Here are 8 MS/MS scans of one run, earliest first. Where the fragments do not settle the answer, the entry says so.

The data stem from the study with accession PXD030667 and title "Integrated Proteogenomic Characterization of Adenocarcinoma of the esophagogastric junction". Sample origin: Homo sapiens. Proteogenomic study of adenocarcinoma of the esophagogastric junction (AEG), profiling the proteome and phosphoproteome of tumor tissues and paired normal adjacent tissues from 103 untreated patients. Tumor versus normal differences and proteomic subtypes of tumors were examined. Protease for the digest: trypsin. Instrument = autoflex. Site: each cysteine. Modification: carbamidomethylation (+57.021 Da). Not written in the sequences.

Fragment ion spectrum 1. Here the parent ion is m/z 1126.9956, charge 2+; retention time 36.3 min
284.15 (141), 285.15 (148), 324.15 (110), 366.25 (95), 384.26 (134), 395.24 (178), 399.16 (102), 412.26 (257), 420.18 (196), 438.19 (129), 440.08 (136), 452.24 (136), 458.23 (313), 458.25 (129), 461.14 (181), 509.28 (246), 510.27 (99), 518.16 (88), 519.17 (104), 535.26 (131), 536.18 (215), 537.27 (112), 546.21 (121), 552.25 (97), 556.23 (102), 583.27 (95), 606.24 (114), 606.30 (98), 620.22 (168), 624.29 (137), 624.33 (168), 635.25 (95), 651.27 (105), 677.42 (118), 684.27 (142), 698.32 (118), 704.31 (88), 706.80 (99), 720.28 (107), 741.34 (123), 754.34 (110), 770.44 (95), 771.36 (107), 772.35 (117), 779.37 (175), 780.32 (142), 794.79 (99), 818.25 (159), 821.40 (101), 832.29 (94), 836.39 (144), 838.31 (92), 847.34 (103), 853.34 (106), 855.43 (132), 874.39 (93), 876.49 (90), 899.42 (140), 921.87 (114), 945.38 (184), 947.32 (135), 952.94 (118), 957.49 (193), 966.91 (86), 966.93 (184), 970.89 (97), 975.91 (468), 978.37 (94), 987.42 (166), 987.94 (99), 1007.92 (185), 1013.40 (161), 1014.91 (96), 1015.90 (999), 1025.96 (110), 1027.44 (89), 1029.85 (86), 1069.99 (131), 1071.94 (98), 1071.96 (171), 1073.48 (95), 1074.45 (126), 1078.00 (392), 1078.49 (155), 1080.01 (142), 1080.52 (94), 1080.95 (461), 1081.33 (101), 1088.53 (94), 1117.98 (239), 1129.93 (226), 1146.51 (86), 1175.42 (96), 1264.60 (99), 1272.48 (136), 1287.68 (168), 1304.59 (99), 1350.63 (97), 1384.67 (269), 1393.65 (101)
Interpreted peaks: {"y4": 458.23, "y12": 1304.59, "y18(2+)": 970.89, "b4": 412.26, "b6 +PD": 624.33, "y5-17": 556.23, "b11-98(2+)": 510.27, "b19-17(2+)": 966.91, "a4": 384.26, "parent-98(2+)": 1078.00, "parent-18(2+)": 1117.98}
Plausible peptides:
* KPSVPDSAS[Phospho]PADDSFVDPGER: 0.50
* KPSVPDS[Phospho]ASPADDSFVDPGER: 0.30
* KPSVPDSASPADDS[Phospho]FVDPGER: 0.05
Observed mass: 2251.977 Da

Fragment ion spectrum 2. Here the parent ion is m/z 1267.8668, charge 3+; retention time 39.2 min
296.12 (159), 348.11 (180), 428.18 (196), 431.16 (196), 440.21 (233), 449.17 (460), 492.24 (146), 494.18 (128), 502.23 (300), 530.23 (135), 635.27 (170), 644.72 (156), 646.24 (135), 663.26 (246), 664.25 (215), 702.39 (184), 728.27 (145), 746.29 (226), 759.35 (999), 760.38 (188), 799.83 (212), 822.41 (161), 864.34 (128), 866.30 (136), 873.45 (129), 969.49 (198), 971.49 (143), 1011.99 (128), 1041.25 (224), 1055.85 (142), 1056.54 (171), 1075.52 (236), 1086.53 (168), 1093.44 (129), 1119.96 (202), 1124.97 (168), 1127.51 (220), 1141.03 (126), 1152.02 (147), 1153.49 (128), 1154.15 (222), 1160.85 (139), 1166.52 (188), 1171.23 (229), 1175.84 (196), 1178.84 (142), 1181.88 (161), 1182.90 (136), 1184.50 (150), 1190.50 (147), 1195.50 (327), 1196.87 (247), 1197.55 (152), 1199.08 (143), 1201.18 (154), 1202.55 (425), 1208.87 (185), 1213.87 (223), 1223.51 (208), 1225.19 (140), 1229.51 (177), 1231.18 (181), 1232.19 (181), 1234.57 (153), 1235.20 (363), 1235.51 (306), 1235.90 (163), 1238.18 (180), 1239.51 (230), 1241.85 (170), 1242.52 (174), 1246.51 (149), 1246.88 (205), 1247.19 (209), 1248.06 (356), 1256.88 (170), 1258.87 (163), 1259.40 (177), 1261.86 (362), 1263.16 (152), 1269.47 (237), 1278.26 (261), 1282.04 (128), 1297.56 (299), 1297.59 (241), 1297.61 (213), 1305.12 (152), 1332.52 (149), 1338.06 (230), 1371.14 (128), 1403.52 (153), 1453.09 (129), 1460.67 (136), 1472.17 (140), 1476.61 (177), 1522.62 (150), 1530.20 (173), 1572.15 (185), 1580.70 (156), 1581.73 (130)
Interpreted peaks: {"y7": 759.35, "y9 +PI": 969.49, "y10 +S": 1056.54, "y11 +S[Phospho]": 1223.51, "y19(2+)": 1124.97, "y22(2+) +GAT": 1239.51, "b3 +M[Oxidation]AE": 348.11, "b4 +T": 449.17, "b6 +VD": 663.26, "b4-18": 431.16, "b5-18": 530.23, "b7-18": 746.29, "parent-98(3+)": 1235.20, "parent-18(3+)": 1261.86}
Plausible peptides:
* M[Oxidation]AETVDTSEMVNGATEQRTSS[Phospho]KES[Phospho]SPIPSPTSDR: 0.10
* M[Oxidation]AETVDTS[Phospho]EMVNGATEQRTSSKES[Phospho]SPIPSPTSDR: 0.05
* M[Oxidation]AETVDTSEMVNGATEQRTS[Phospho]SKES[Phospho]SPIPSPTSDR: 0.05
* M[Oxidation]AETVDTSEMVNGATEQRTSS[Phospho]KESS[Phospho]PIPSPTSDR: 0.05
Observed mass: 3800.579 Da

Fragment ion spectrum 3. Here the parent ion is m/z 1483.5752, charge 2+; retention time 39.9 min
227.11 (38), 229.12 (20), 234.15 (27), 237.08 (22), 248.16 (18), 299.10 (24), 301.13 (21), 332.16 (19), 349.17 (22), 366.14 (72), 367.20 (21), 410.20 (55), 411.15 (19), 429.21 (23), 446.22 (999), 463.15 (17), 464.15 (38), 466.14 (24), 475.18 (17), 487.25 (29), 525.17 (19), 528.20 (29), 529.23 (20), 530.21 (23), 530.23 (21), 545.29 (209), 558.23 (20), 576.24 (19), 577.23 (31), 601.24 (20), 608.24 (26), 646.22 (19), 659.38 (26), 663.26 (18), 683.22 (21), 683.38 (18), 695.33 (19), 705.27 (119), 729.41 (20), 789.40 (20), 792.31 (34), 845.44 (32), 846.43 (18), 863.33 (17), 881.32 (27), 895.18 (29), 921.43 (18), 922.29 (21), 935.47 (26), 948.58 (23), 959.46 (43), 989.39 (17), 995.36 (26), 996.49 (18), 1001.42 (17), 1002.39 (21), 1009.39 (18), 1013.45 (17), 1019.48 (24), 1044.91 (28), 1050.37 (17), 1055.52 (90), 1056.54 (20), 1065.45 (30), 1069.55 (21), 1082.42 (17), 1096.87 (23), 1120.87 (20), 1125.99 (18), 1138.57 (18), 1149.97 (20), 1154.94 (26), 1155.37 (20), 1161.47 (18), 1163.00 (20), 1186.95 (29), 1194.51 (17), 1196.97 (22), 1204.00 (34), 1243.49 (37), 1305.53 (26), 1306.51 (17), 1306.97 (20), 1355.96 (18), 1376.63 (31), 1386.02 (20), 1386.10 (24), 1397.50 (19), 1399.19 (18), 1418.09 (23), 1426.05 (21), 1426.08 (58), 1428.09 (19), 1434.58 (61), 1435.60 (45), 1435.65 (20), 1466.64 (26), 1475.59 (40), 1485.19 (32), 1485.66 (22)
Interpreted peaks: {"y2 +SK": 234.15, "y3 +D": 349.17, "y4 +P": 446.22, "y5 +V": 545.29, "y7 +AL": 729.41, "y9 +DD": 959.46, "y25(2+)": 1426.08, "b4": 463.15, "b5 +L": 576.24, "b6 +E": 705.27, "b7 +S": 792.31, "y21-18(2+)": 1186.95, "y22-18(2+)": 1243.49, "b5-18": 558.23, "b17-18(2+)": 995.36, "parent-98(2+)": 1434.58}
Plausible peptides:
* DTMDLESSSS[Phospho]EEEKEDDDDALVPDSK: 0.30
* DTMDLESS[Phospho]SSEEEKEDDDDALVPDSK: 0.30
* DTMDLESSS[Phospho]SEEEKEDDDDALVPDSK: 0.25
Observed mass: 2965.136 Da

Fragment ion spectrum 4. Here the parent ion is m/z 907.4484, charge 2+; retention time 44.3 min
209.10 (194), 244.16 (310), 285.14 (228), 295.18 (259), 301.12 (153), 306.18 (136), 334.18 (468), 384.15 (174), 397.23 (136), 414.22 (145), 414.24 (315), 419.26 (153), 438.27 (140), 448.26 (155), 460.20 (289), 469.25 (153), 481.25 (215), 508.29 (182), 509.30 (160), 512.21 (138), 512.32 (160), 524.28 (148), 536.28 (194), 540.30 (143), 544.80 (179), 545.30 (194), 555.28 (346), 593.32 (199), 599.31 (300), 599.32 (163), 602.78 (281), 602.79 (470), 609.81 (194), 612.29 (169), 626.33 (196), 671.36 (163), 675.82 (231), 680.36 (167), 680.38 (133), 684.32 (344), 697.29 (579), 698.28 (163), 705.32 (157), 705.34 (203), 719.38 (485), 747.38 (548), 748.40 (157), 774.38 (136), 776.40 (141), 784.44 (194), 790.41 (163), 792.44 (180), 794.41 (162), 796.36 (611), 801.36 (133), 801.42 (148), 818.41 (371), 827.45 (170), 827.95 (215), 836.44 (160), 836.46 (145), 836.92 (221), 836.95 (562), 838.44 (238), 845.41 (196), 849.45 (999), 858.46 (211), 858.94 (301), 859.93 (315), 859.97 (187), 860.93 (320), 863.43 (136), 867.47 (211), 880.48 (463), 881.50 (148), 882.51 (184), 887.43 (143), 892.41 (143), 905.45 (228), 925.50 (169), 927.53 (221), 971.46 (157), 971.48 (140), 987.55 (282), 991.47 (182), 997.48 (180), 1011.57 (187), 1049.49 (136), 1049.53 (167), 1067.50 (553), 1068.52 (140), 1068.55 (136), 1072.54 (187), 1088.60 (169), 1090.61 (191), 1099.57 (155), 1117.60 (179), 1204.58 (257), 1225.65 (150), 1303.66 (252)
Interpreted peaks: {"y2 +PK": 244.16, "y4 +TS[Phospho]": 512.21, "y6 +GQ": 697.29, "y7 +V": 796.36, "y10 +ASL": 1067.50, "y11 +H": 1204.58, "y11(2+)": 602.79, "y12(2+) +Y": 684.32, "b3 +YGL": 334.18, "b6 +IYH": 747.38, "b7 +A": 818.41, "b8 +S": 905.45, "b10 +LV": 1117.60, "y4-98": 414.24, "y6-98": 599.32, "y8-17": 892.41, "y10-18": 1049.49, "y12-17(2+)": 675.82, "b8-18": 887.43, "b10-18": 1099.57, "a3": 306.18, "a6": 719.38, "parent-98(2+)": 858.46, "int(IYH)": 414.22}
Plausible peptides:
* YGLIYHASLVGQTS[Phospho]PK: 0.85
* YGLIYHASLVGQT[Phospho]SPK: 0.15
Backbone bonds with an ion: 10 of 15
Observed mass: 1812.882 Da
Stretches of unproven order: Y1-L3, G11-Q12, T13-S14, P15-K16

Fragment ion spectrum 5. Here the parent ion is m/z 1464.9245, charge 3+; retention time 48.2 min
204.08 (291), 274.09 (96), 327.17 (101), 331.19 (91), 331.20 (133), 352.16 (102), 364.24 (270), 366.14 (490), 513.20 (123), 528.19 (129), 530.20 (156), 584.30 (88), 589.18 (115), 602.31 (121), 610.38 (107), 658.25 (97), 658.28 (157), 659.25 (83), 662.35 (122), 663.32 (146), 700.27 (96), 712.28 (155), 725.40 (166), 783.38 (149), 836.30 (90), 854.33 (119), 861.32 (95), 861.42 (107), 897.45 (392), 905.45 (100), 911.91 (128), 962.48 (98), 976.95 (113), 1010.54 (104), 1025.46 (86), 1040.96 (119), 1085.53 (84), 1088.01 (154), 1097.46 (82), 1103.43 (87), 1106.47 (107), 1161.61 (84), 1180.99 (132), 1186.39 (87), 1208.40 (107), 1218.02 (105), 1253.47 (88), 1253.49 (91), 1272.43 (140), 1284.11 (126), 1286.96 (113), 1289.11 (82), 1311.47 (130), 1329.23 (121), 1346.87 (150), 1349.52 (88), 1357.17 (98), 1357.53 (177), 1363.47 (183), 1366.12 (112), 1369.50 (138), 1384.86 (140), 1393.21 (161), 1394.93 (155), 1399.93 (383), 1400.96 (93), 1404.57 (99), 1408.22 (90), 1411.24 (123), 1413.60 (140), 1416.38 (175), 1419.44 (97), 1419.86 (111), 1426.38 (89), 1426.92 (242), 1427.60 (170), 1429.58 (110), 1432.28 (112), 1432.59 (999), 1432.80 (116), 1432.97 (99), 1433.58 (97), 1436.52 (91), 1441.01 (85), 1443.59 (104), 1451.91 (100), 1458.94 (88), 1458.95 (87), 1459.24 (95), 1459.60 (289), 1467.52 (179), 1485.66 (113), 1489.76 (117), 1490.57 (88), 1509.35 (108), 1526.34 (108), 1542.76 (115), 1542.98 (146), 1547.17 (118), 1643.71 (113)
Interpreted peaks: {"y3 +PSK": 331.20, "y8": 861.42, "y9 +T": 962.48, "y14": 1643.71, "b3 +IIH": 364.24, "b5 +FV": 610.38, "b6 +D": 725.40, "b8 +GD": 897.45, "b9 +I": 1010.54, "parent-98(3+)": 1432.28, "parent-18(3+)": 1458.94, "parent-17(3+)": 1459.24}
Plausible peptides:
* IIHFVDGDIM[Oxidation]EEY[Phospho]STEEEEEEEKEEQS[Phospho]TNSTLDPSK: 0.30
* IIHFVDGDIM[Oxidation]EEYS[Phospho]TEEEEEEEKEEQS[Phospho]TNSTLDPSK: 0.30
* IIHFVDGDIM[Oxidation]EEYST[Phospho]EEEEEEEKEEQS[Phospho]TNSTLDPSK: 0.10
Observed mass: 4391.752 Da

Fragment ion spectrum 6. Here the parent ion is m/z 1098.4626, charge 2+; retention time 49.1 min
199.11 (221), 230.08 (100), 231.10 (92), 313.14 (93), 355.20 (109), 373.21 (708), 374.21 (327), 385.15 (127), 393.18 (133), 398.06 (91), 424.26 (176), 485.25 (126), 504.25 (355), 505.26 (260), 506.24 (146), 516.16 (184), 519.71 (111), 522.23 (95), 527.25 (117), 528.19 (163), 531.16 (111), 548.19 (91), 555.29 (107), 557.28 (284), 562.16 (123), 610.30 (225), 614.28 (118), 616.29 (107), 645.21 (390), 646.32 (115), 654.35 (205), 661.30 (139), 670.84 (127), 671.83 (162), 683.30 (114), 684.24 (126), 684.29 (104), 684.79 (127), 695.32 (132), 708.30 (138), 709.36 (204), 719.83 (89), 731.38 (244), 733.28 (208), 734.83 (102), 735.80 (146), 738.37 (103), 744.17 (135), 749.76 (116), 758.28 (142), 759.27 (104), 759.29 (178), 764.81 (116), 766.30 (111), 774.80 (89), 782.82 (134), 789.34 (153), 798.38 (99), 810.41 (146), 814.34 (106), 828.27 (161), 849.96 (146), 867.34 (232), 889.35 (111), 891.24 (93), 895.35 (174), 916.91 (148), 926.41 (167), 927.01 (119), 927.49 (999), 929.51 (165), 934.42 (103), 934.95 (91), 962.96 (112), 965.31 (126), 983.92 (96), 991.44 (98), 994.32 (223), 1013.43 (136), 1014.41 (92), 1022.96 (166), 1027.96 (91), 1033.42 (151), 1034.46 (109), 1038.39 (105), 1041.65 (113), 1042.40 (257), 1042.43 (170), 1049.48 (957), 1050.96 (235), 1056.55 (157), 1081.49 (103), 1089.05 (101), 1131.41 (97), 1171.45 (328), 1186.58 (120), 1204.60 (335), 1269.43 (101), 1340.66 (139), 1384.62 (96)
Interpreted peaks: {"y3 +PEK": 373.21, "y4 +M": 504.25, "y6 +VQ": 731.38, "y8 +PV": 927.49, "y9 +E": 1056.55, "y11 +HF": 1340.66, "y11(2+)": 670.84, "b2 +TE": 231.10, "b10": 1269.43, "b12(2+) +PV": 733.28, "b13(2+) +V": 782.82, "y3-18": 355.20, "y10-17": 1186.58, "y16-98(2+)": 934.42, "b6-98": 645.21, "b7-98": 758.28, "b8-98": 895.35, "b9-98": 1042.40, "b10-98": 1171.45, "b12-98(2+)": 684.29, "parent-98(2+)": 1049.48, "int(PVVQ)": 424.26, "int(PVVQM)": 555.29, "b12-98(2+) iso1": 684.79}
Plausible peptides:
* TEDS[Phospho]DDIHFEPVVQMPEK: 0.85
* T[Phospho]EDSDDIHFEPVVQMPEK: 0.15
Backbone bonds with an ion: 8 of 17
Observed mass: 2194.911 Da
Stretches of unproven order: T1-E2, D3-I7, H8-F9, P11-V12, P16-K18

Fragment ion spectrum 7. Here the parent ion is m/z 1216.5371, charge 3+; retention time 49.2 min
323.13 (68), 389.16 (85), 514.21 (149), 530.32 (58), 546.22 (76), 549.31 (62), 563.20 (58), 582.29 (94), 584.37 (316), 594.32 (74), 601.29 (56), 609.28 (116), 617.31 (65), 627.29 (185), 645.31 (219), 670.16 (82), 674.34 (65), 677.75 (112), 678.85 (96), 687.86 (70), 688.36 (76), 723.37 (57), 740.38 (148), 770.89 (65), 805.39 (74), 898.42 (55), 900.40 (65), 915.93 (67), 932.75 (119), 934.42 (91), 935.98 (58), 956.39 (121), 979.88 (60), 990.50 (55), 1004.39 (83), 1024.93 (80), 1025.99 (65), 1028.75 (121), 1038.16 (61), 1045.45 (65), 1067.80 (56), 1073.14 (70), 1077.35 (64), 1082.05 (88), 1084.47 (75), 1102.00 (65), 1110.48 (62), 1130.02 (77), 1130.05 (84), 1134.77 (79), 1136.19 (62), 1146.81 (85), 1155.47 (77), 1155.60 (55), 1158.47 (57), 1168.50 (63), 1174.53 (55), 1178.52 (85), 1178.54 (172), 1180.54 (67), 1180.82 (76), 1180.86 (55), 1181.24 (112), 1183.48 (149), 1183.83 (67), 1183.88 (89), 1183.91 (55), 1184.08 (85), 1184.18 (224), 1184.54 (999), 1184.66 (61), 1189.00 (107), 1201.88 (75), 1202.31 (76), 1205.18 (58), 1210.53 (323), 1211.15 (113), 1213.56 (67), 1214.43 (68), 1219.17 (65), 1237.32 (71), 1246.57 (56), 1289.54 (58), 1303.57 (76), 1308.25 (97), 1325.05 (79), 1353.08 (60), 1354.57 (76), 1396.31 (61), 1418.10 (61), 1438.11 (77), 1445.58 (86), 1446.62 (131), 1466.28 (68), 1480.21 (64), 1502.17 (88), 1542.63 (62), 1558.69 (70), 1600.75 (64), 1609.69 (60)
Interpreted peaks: {"y5": 584.37, "y15(2+)": 900.40, "y26(2+)": 1502.17, "y27(2+) +L": 1558.69, "b6": 645.31, "b10": 1045.45, "y12-98(2+)": 678.85, "y14-98": 1600.75, "y16-98(2+)": 915.93, "y16-17(2+)": 956.39, "b5-18": 514.21, "b6-18": 627.29, "b7-18": 740.38, "a6": 617.31, "parent-98(3+)": 1183.88, "parent-18(3+)": 1210.53}
Plausible peptides:
* EDVSTLIGDDLASCKDETDESS[Phospho]KEETEPQVLK: 0.35
* EDVSTLIGDDLASCKDETDES[Phospho]SKEETEPQVLK: 0.30
* EDVSTLIGDDLASCKDETDESSKEET[Phospho]EPQVLK: 0.15
* EDVSTLIGDDLASCKDET[Phospho]DESSKEETEPQVLK: 0.05
Observed mass: 3646.589 Da

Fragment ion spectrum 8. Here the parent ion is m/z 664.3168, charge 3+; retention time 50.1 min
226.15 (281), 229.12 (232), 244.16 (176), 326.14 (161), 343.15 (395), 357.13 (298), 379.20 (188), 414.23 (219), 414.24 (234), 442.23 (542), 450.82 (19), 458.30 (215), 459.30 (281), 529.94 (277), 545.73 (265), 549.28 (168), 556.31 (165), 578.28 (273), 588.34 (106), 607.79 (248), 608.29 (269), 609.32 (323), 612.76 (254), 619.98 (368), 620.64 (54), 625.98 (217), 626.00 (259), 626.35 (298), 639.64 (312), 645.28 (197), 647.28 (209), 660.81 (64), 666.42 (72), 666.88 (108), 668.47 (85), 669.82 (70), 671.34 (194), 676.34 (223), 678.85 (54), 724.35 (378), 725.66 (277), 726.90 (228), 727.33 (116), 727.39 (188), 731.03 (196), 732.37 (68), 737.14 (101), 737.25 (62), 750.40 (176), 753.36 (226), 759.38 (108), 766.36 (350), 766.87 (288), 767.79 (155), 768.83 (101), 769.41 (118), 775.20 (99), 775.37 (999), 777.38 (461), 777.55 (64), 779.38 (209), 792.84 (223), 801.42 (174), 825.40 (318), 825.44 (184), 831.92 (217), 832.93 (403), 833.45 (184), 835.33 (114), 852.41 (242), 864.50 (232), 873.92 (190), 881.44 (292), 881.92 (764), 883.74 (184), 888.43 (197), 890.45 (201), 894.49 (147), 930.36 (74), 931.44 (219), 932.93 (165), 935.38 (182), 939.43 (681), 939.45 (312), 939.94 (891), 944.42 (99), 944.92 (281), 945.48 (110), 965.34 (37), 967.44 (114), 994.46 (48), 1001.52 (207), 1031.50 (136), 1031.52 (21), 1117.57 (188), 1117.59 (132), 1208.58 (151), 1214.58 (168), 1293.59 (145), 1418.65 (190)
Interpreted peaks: {"y2 +PK": 244.16, "y4 +TL": 458.30, "y10": 1214.58, "y10(2+)": 607.79, "y13(2+) +PHT": 775.37, "y15(2+) +NV": 881.92, "y16(2+) +D": 939.43, "b4": 442.23, "b6 +PH": 676.34, "b7 +T": 777.38, "y2-18": 226.15, "y11-98(2+)": 609.32, "y13-18(2+)": 766.36, "y13-17(2+)": 766.87, "y15-98(2+)": 832.93, "y16-98(2+)": 890.45, "b3-17": 326.14, "b7-18": 759.38, "b15-98(2+)": 825.40, "y10(2+) iso1": 608.29, "y16(2+) iso1": 939.94}
Plausible peptides:
* LDNVPHTPSS[Phospho]YIETLPK: 0.65
* LDNVPHTPS[Phospho]SYIETLPK: 0.20
Observed mass: 1989.929 Da